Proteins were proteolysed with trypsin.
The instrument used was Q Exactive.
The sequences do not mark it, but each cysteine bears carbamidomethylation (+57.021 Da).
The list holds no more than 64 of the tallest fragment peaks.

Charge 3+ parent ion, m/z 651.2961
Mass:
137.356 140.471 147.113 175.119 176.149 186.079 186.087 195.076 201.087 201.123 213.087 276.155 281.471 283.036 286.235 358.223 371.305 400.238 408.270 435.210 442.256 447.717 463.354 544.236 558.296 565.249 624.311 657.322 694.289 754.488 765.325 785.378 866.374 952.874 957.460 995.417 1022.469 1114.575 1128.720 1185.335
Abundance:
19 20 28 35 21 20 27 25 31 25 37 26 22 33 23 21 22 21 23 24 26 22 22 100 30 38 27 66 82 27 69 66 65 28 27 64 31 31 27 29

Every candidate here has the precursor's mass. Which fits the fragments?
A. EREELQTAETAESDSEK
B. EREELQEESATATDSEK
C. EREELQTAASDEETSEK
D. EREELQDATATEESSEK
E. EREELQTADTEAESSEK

The peptide is EREELQTAETAESDSEK (A). Matched b and y ions per candidate: 11 for A, 5 for B, 7 for C, 5 for D and 7 for E.

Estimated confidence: 99%
Annotation: 147.11 (y1 +K), 276.16 (y2 +E), 565.25 (y5 +SDS), 694.29 (y6 +E), 765.33 (y7 +A), 866.37 (y8 +T), 995.42 (y9 +E), 544.24 (b4), 657.32 (b5 +L), 785.38 (b6 +Q), 957.46 (b8 +TA), 201.09 (internal-AE)